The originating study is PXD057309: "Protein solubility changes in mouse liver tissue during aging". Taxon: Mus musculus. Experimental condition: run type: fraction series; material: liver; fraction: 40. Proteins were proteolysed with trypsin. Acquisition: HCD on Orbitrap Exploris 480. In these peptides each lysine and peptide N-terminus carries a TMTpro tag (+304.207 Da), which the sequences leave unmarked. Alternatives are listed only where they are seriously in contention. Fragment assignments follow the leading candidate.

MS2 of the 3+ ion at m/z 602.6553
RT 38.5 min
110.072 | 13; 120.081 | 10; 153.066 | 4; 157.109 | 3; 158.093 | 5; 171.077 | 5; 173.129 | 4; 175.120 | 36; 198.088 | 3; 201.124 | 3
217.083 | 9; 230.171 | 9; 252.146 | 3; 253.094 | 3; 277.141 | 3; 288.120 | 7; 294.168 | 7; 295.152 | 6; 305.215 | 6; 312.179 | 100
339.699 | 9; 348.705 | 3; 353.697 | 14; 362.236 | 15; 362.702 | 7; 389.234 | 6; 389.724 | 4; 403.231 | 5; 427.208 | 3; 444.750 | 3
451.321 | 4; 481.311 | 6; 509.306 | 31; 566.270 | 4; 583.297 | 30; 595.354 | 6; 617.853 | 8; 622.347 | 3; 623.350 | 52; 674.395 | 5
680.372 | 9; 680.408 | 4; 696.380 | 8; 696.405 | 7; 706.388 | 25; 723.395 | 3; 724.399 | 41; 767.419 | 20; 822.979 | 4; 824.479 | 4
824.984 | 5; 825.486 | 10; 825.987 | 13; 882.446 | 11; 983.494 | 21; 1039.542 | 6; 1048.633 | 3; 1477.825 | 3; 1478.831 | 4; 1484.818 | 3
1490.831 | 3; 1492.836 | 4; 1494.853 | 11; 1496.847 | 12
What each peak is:
175.120 → y1 +R
312.179 → y2 +H
427.208 → y3 +D
583.297 → y5 +GV
696.380 → y6 +I
767.419 → y7 +A
882.446 → y8 +D
983.494 → y9 +T
362.236 → b1 +G
509.306 → b2 +F
623.350 → b3 +N
724.399 → b4 +T
1039.542 → b7 +VTD
157.109 → y1-H2O
158.093 → y1-NH3
294.168 → y2-H2O
295.152 → y2-NH3
566.270 → y5-NH3
706.388 → b4-H2O
481.311 → a2
595.354 → a3
696.405 → a4
173.129 → int TV-CO
201.124 → int TV
217.083 → int TD
253.094 → int DH
288.120 → int TDA
110.072 → immonium H
120.081 → immonium F
305.215 → intact tag
Candidate sequences:
  GFNTVTDAIGVDHR (almost certain, 99%)
Elemental formula: C72[13C]7H125N21[15N]2O25; Calculated monoisotopic mass: 1804.9393 Da; Precursor mass error: +2.7 ppm; Backbone bonds with an ion: 12 of 13; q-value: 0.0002; Source protein: Dihydroorotate dehydrogenase (quinone), mitochondrial (Dhodh, O35435); Location: 381-394; Residues the ladder does not order: G10-V11